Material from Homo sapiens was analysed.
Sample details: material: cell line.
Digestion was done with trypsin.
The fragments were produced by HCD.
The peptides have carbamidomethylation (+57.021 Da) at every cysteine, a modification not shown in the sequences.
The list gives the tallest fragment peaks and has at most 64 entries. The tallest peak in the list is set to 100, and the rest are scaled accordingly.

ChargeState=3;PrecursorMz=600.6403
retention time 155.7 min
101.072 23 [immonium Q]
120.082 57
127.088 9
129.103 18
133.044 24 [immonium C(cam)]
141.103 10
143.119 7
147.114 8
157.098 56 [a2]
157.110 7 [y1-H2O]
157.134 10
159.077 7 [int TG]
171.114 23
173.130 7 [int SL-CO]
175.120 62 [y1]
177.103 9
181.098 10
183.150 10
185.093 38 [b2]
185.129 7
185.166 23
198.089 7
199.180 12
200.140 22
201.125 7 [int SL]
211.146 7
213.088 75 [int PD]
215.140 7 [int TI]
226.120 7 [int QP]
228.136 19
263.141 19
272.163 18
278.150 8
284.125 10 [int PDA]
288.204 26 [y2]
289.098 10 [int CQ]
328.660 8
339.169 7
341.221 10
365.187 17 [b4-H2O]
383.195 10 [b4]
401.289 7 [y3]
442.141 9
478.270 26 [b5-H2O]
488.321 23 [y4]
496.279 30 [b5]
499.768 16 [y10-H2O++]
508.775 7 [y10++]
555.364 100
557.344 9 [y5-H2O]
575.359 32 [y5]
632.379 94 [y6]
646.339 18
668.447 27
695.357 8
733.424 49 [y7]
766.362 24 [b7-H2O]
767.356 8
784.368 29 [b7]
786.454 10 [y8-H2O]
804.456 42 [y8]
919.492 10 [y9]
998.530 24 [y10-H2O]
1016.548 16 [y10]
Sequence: SPPTICQPDATGSSLLR
Confidence in the match: confident
Not ruled out: none in contention
Mods: only the fixed ones
Formula: C75H126N22O27S
Mass error: +6.0 ppm
Bond coverage: 13 of 16
Residues the ladder does not order: S1-P2, P3-T4, C6-Q7